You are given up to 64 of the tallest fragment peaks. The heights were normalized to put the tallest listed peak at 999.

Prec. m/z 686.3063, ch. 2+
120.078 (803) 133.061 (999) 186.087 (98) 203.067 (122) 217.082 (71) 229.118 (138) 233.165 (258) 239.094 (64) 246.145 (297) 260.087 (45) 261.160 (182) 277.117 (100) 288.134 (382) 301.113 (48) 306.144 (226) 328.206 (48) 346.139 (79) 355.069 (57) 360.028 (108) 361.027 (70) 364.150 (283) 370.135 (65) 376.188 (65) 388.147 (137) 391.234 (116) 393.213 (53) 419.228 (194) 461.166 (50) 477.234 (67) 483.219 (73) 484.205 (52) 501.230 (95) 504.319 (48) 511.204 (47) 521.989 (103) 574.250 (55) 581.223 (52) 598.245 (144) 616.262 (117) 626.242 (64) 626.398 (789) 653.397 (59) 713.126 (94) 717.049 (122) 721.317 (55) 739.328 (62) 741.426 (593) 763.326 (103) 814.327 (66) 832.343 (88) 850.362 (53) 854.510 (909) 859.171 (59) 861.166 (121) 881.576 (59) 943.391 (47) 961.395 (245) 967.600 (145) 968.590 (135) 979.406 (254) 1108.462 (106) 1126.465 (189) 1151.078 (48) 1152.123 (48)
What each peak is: 120.08 imm(F); 133.06 y1; 186.09 int GQ; 203.07 b2; 217.08 int SE; 229.12 y2-NH3; 233.17 int FL-CO; 246.15 y2; 260.09 b3; 261.16 int FL; 277.12 int EF; 301.11 int DGQ; 346.14 int FSE-H2O; 364.15 int FSE; 370.14 b4-H2O; 376.19 y3-NH3; 388.15 b4; 393.21 y3; 477.23 int SEFL; 483.22 b5-H2O; 484.21 b5-NH3; 501.23 b5; 598.25 b6-H2O; 616.26 b6; 739.33 y6-NH3; 763.33 b7; 832.34 b8-H2O; 850.36 b8; 961.40 b9-H2O; 979.41 b9; 1108.46 b10-H2O; 1126.47 b10
Candidate: SDGQLDFSEFLN (high, 99%)
Modified residues: none | Elemental formula: C60H86N14O23 | Precursor error: -0.7 ppm | Intensity explained: 52% | Bonds covered: 10 of 11 | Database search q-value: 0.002 | Source protein: Protein S100-A11 (S100A11, P31949) | Residues: 71-82

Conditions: The biological material was derived from Homo sapiens. No protease was added before measurement.